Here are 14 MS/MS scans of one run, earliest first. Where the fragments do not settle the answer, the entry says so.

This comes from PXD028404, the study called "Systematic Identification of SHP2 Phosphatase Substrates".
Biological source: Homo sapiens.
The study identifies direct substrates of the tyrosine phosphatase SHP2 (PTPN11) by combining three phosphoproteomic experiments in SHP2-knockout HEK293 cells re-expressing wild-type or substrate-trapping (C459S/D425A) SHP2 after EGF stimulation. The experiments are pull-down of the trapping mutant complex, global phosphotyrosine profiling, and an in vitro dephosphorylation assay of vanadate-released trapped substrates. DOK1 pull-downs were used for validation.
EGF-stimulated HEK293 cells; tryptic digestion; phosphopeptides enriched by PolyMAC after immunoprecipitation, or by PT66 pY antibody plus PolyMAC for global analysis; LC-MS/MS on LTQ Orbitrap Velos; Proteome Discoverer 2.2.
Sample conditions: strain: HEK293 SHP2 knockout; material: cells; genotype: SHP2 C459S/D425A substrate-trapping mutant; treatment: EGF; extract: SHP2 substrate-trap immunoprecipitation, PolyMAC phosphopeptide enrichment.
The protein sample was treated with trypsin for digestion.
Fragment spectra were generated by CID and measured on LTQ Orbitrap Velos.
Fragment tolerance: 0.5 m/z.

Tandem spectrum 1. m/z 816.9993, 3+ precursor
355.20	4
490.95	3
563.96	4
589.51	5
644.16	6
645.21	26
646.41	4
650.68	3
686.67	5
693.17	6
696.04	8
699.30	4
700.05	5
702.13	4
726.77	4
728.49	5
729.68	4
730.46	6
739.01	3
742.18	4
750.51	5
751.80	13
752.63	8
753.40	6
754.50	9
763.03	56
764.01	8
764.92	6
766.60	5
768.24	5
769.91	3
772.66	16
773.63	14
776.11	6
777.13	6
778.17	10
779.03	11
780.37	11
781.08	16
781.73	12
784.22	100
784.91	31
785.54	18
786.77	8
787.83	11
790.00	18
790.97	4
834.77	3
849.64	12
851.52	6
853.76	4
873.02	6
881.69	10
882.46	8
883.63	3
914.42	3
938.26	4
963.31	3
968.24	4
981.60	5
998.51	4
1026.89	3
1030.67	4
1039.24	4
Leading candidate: RES[Phospho]VASGDDRAEEDM[Oxidation]DEAIEK at M+1 [0.20] or RESVAS[Phospho]GDDRAEEDM[Oxidation]DEAIEK at M+1 [0.15]
Observed mass: 2447.976 Da (M+1 peak)
Interpreted peaks (first sequence):
b3-H3PO4	355.20
b11-H3PO4++	563.96
b14-H3PO4++	750.51
precursor-H3PO4+++	784.22
y7	851.52
b15++	873.02
b16-H3PO4++	881.69
b18-H3PO4++	981.60
y18++	998.51

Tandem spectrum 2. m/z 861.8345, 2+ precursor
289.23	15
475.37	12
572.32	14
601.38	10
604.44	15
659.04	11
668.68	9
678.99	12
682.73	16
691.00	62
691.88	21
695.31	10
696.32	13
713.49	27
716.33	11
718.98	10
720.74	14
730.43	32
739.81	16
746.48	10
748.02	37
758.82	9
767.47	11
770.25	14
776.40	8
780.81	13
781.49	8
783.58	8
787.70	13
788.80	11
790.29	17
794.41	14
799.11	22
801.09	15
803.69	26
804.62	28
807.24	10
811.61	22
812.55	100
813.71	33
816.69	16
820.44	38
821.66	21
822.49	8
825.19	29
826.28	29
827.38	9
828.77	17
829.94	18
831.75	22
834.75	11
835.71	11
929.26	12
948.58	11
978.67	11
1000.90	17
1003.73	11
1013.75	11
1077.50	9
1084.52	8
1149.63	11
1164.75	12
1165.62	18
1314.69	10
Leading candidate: GWSM[Oxidation]S[Phospho]EQSEESVGGR at M+1 [0.60] or GWS[Phospho]M[Oxidation]SEQSEESVGGR at M+1 [0.35]
Protein match: LIM domain and actin-binding protein 1 (LIMA1, Q9UHB6)
Observed mass: 1721.654 Da (M+1 peak)
Interpreted peaks (first sequence):
y3	289.23
y5	475.37
y6	604.44
y13-H3PO4++	691.00
y12++	696.32
y7-NH3	716.33
y13++	739.81
precursor-H3PO4++	812.55
y8	820.44
y9	948.58
y10	1077.50

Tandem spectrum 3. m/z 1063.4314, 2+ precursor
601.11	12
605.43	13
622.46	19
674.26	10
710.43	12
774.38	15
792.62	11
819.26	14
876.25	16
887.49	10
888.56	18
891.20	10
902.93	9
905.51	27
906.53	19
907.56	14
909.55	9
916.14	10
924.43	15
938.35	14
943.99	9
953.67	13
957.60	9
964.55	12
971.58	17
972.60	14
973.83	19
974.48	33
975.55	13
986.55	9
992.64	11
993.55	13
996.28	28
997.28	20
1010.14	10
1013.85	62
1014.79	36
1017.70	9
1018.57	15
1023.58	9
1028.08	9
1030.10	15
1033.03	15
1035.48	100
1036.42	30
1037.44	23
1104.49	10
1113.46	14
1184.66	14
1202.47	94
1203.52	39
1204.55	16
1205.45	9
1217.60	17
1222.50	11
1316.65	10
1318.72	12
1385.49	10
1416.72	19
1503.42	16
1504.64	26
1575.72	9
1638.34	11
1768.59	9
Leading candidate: DYNASASTIS[Phospho]PPSSM[Oxidation]EEDK at M+1 [0.80]
Observed mass: 2124.848 Da (M+1 peak)
Interpreted peaks:
b6	622.46
b9-H2O	905.51
b9-H2O 13C	906.53
y8	938.35
precursor-H3PO4++	1013.85
y9	1035.48
y9 13C	1036.42
y10-H3PO4	1104.49
y10	1202.47
y10 13C	1203.52
y11-H3PO4	1217.60
y12-H3PO4	1318.72
y12	1416.72

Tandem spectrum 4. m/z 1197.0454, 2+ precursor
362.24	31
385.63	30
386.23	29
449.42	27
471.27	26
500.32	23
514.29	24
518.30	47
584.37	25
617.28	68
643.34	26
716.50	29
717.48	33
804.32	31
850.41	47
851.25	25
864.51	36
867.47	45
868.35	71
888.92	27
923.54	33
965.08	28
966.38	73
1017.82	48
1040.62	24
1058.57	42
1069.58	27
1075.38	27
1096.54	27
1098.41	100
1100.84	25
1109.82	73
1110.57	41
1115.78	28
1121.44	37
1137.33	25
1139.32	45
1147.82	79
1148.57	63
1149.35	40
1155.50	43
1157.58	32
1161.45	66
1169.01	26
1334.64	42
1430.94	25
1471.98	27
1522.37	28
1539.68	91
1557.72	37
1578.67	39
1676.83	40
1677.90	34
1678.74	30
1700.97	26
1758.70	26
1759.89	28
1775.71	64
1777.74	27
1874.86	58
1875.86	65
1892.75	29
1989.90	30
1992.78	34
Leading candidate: SSGSGSSVADERVDY[Phospho]VVVDQQK at M+1 [0.90]
Bonds covered: 7 of 21
Protein match: GRB2-associated-binding protein 1 (GAB1, Q13480)
Observed mass: 2392.076 Da (M+1 peak)
Interpreted peaks:
y3-NH3	386.23
y4-H2O	500.32
y4	518.30
y5	617.28
y6	716.50
y8	1058.57
y20++	1109.82
b14	1334.64
y12	1557.72
b16	1676.83
b16 13C	1677.90
b17-NH3	1758.70
b17-NH3 13C	1759.89
b17	1775.71
b18	1874.86
b18 13C	1875.86
b19	1989.90

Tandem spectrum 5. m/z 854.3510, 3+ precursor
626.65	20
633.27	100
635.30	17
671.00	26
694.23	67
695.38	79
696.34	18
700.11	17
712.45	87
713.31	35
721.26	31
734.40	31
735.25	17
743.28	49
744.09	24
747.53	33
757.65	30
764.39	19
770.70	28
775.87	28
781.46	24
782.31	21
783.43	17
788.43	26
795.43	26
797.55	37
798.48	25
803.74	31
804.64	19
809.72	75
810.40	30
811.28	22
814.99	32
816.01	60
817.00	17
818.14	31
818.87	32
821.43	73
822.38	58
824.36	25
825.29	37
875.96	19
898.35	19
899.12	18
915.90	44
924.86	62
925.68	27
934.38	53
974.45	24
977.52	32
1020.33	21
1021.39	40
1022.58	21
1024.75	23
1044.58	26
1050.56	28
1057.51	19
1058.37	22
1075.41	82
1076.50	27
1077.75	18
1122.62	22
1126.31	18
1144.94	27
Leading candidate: QGSPDQVS[Phospho]PVSEM[Oxidation]TSTSLY[Phospho]QDK at M+1 [0.65] or QGSPDQVSPVS[Phospho]EM[Oxidation]TSTSLY[Phospho]QDK at M+1 [0.20]
Protein match: Microtubule-associated protein 1B (MAP1B, P46821)
Observed mass: 2560.031 Da (M+1 peak)
Interpreted peaks (first sequence):
y4	633.27
b13-H3PO4++	671.00
b14-H3PO4++	721.26
y12++	743.28
precursor-H3PO4+++	821.43
y15-H3PO4++	875.96
y15++	924.86
y7	934.38
y16++	974.45
y8	1021.39
y8 13C	1022.58
b10-NH3	1058.37
b10	1075.41
b10 13C	1076.50
y19++	1144.94

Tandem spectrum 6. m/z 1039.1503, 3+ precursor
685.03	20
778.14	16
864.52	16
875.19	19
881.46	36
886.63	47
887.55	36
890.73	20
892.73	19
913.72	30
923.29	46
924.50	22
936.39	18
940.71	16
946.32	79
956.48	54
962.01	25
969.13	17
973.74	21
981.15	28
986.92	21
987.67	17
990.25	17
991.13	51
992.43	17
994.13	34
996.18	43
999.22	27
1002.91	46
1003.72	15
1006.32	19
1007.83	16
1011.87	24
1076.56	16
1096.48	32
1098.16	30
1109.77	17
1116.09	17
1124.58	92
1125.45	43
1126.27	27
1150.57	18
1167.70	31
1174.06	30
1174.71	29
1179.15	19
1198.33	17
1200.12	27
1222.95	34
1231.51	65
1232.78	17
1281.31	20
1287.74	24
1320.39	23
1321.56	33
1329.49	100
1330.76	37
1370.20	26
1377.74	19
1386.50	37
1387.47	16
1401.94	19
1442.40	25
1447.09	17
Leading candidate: TLENPVN[Deamidated]VY[Phospho]NPSHSDSLASQQSVASHPR [0.70] or TLENPVNVY[Phospho]NPSHSDSLASQQSVASHPR at M+1 [0.10] or TLEN[Deamidated]PVNVY[Phospho]NPSHSDSLASQQSVASHPR [0.05]
Protein match: Protein transport protein Sec16A (SEC16A, O15027)
Observed mass: 3114.429 Da
Interpreted peaks (first sequence):
y8-NH3	864.52
b15++	875.19
y8	881.46
y18++	946.32
y19++	1002.91
y10	1096.48
y20++	1124.58
y11-NH3	1150.57
y11	1167.70
y21++	1174.06
y22++	1231.51
y23++	1281.31
y24++	1329.49
y25++	1386.50

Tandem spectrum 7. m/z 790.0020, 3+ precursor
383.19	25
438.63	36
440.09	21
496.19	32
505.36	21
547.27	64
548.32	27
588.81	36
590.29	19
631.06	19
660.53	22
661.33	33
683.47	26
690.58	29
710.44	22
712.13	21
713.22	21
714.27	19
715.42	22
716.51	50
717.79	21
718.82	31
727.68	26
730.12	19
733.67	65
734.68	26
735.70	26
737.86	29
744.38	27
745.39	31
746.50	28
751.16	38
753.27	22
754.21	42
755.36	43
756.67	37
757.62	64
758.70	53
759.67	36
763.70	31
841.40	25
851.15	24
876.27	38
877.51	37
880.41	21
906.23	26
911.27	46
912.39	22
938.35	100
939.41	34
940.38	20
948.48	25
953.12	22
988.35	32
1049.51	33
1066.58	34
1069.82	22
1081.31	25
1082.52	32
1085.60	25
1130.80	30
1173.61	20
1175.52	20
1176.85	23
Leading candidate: TVHDMEQFGQQQYDIY[Phospho]ER at M+1 [0.95]
Bonds covered: 7 of 17
Protein match: Plakophilin-4 (PKP4, Q99569)
Observed mass: 2366.984 Da (M+1 peak)
Interpreted peaks:
y3	547.27
y3 13C	548.32
y4	660.53
y10++	690.58
b12++	715.42
y11++	763.70
b7	841.40
b15++	911.27
y6	938.35
y6 13C	939.41
b8	988.35
y7	1066.58
b10	1173.61

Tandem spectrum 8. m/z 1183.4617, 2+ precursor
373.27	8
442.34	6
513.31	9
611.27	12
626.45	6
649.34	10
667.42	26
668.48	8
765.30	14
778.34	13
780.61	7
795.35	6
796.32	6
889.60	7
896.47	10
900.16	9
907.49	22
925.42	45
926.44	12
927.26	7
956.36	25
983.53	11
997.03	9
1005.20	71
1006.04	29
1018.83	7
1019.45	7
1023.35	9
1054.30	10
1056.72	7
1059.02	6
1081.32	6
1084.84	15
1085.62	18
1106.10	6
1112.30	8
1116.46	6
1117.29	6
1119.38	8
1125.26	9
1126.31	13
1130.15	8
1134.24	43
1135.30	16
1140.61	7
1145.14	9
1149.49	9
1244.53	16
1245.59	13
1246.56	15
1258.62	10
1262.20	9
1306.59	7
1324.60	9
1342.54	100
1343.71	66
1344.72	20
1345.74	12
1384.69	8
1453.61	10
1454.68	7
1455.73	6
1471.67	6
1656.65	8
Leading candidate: EEPLS[+79.9663]EEEPC[+58.0055]TSTAIAS[+79.9663]PEK at M+1 [0.90]
Protein match: Nucleolar protein 58 (NOP58, Q9Y2X3)
Observed mass: 2364.909 Da (M+1 peak)
Interpreted peaks:
y3	373.27
y4-H3PO4	442.34
y5-H3PO4	513.31
y5	611.27
y6-H3PO4	626.45
b6-H3PO4	667.42
b6-H3PO4 13C	668.48
b6	765.30
y7-NH3	778.34
y7	795.35
y8	896.47
y16-H3PO4++	900.16
b8-H3PO4	925.42
b8-H3PO4 13C	926.44
y9	983.53
y18-H3PO4++ or y17++	1005.20
b8	1023.35
y18++	1054.30
precursor-H3PO4++	1134.24
y12-H3PO4	1244.53
y11	1245.59
y12-H2O	1324.60
y12	1342.54
y12 13C	1343.71
y13-H2O	1453.61
y13	1471.67
b15-H3PO4	1656.65

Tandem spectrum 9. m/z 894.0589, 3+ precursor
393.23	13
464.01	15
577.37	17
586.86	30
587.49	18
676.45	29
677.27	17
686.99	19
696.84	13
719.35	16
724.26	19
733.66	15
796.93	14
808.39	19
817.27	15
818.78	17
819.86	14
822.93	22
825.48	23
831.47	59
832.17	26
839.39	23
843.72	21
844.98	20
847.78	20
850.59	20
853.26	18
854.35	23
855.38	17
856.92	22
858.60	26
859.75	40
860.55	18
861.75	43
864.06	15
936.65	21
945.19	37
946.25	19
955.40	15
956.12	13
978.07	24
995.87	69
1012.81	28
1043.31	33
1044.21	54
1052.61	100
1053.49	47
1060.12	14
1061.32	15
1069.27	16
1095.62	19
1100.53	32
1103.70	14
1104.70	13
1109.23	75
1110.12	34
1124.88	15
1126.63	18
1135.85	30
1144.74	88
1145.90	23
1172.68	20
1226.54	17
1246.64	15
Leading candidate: NNYALNTTATY[Phospho]AEPY[Phospho]RPIQYR at M+1 [0.40] or NN[Deamidated]YALNTTAT[Phospho]YAEPY[Phospho]RPIQYR [0.20] or N[Deamidated]NYALNTTAT[Phospho]YAEPY[Phospho]RPIQYR [0.15] or NNYALNTTATY[Phospho]AEPYRPIQY[Phospho]R at M+1 [0.05]
Protein match: Plakophilin-4 (PKP4, Q99569)
Observed mass: 2679.155 Da (M+1 peak)
Interpreted peaks (first sequence):
y8++	586.86
y5	676.45
y10++	686.99
y11++	808.39
y14++	945.19
y15++	995.87
y16++	1052.61
y17++	1109.23
y18++	1144.74
y8	1172.68
y19++	1226.54

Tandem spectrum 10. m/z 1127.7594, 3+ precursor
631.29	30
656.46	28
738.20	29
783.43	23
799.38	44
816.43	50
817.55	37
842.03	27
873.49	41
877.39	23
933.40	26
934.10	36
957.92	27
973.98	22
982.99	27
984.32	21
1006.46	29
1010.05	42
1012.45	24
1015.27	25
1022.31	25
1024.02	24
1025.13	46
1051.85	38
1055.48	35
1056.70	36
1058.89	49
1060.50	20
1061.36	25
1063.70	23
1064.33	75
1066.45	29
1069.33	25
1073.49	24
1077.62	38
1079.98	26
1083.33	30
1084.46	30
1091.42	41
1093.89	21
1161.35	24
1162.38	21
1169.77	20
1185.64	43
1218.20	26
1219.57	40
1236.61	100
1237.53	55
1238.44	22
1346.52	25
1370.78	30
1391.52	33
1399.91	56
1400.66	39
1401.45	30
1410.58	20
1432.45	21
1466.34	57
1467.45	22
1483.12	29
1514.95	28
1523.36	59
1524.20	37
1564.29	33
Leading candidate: FPSGNQGGAGPSQGS[Phospho]GGGTGGSVY[Phospho]TEDNDDDLYG at M+1 [0.10] or FPSGNQGGAGPSQGS[Phospho]GGGTGGS[Phospho]VYTEDNDDDLYG at M+1 [0.10] or FPSGNQGGAGPSQGSGGGTGGS[Phospho]VY[Phospho]TEDNDDDLYG at M+1 [0.05] or FPSGNQGGAGPSQGSGGGTGGSVY[Phospho]T[Phospho]EDNDDDLYG at M+1 [0.05]
Observed mass: 3380.256 Da (M+1 peak)
Interpreted peaks (first sequence):
b6	631.29
b9-NH3	799.38
b9	816.43
b10	873.49
y9	1055.48
b13	1185.64
b27-H3PO4++	1236.61
b29++	1399.91
b31-H3PO4++	1466.34

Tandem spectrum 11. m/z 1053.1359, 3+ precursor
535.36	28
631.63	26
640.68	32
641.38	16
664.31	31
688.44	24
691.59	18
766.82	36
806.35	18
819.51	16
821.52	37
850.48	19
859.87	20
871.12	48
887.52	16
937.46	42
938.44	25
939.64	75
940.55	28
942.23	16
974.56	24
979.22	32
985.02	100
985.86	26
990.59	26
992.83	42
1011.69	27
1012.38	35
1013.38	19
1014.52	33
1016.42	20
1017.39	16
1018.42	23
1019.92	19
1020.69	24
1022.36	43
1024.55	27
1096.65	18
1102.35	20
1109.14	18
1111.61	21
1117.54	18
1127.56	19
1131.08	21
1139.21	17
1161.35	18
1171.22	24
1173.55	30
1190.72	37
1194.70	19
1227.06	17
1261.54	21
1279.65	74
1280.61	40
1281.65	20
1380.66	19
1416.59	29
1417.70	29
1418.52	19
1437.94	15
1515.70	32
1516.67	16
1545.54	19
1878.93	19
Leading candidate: VS[Phospho]PSSTEADGELYVFNTPSGTSSVETQMR at M+1 [0.40] or VSPSSTEADGELY[Phospho]VFNTPSGTSSVETQMR at M+1 [0.25] or VSPSS[Phospho]TEADGELYVFNTPSGTSSVETQMR at M+1 [0.10] or VSPS[Phospho]STEADGELYVFNTPSGTSSVETQMR at M+1 [0.10]
Protein match: GRB2-associated-binding protein 1 (GAB1, Q13480)
Observed mass: 3156.386 Da (M+1 peak)
Interpreted peaks (first sequence):
y4	535.36
y12++	640.68
y5	664.31
y15++	821.52
y7	850.48
y16++	871.12
y8	937.46
y8 13C	938.44
b17++	939.64
b18-H2O++	979.22
y20++	1102.35
y12-H2O	1261.54
y12	1279.65
y12 13C	1280.61
y13	1380.66
b13	1416.59
b14	1515.70
b14 13C	1516.67

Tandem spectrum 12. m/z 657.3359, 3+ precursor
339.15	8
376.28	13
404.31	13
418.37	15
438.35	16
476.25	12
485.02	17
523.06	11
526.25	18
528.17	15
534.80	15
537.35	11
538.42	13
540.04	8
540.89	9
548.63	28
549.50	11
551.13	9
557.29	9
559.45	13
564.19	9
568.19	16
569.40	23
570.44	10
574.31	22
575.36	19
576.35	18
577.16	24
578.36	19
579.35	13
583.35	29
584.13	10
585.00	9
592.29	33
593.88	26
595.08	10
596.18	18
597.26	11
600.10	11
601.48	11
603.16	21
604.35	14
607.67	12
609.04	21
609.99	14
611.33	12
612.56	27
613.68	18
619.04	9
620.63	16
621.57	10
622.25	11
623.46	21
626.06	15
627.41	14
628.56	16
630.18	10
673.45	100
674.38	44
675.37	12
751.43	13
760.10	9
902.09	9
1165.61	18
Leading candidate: LVY[Phospho]ENINGLSIPSASGVR at M+1 [0.55] or LVYENINGLS[Phospho]IPSASGVR at M+1 [0.15]
Observed mass: 1968.986 Da (M+1 peak)
Interpreted peaks (first sequence):
y4	418.37
b10++	592.29
y7	673.45
y7 13C	674.38

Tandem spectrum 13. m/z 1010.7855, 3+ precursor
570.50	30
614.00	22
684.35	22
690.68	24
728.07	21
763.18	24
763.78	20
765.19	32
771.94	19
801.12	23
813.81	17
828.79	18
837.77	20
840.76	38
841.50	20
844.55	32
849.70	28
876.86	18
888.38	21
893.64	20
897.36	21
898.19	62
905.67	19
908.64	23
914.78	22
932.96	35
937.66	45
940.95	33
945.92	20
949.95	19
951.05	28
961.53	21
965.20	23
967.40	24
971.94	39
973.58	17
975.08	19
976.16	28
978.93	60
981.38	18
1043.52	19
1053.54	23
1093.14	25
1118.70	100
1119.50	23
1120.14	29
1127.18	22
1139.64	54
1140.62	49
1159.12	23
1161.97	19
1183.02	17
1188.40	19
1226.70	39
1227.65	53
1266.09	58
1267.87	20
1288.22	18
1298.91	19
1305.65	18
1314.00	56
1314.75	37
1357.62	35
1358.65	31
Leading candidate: SDISPLT[Phospho]PRESS[Phospho]PLYSPTFSDSTSAVK at M+1 [0.15] or SDIS[Phospho]PLTPRESS[Phospho]PLYSPTFSDSTSAVK at M+1 [0.15] or SDISPLT[Phospho]PRESSPLY[Phospho]SPTFSDSTSAVK at M+1 [0.10] or SDISPLTPRESS[Phospho]PLY[Phospho]SPTFSDSTSAVK at M+1 [0.05]
Observed mass: 3029.335 Da (M+1 peak)
Interpreted peaks (first sequence):
y11++	570.50
y12++	614.00
b14-H3PO4++	771.94
y24+++	905.67
b16++ or b17-H3PO4++	945.92
y20++ or b19++	1118.70
y11	1139.64
y11 13C	1140.62
b20++	1161.97
y12	1226.70
y23++ or b23++	1314.00

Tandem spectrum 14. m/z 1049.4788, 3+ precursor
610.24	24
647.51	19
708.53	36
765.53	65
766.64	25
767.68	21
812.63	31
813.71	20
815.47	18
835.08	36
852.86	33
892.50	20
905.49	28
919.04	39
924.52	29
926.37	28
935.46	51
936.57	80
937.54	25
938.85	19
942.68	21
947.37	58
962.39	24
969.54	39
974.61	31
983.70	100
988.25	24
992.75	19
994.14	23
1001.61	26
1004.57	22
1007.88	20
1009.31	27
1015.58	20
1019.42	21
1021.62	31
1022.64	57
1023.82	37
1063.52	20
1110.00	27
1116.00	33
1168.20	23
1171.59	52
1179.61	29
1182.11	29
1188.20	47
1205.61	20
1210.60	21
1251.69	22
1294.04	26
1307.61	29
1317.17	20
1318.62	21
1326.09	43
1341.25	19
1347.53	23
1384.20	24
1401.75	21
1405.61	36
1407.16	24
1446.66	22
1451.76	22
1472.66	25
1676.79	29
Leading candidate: EVVTSEDGSDC[+58.0055]PEAM[+15.9949]DLGTLSGIGTLDGFR at M+1 [0.90]
Protein match: Fibrinogen alpha chain (FGA, P02671)
Observed mass: 3145.415 Da (M+1 peak)
Interpreted peaks:
y13++	647.51
y6	708.53
y7	765.53
y7 13C	766.64
y16++	835.08
y9 or y18++	935.46
y19++	983.70
y10-H2O	1004.57
b10	1019.42
y10	1022.64
y10 13C	1023.82
b23-H2O++	1182.11
b24-H2O++	1210.60
b27++	1384.20